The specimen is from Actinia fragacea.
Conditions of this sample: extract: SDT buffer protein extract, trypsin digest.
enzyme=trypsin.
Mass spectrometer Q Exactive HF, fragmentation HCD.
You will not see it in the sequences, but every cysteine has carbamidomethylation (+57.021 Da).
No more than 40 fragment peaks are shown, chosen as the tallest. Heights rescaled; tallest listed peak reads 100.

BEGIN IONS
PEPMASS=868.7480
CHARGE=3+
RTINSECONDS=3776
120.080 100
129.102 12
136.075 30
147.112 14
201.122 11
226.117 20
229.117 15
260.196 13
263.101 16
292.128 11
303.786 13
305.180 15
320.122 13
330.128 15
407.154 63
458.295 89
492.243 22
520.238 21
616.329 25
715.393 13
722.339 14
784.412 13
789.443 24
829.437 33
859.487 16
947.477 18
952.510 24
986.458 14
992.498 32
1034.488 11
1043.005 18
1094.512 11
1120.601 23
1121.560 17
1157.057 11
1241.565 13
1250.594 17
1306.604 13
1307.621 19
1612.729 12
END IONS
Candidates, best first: unassigned
Measured neutral mass: 2603.222 Da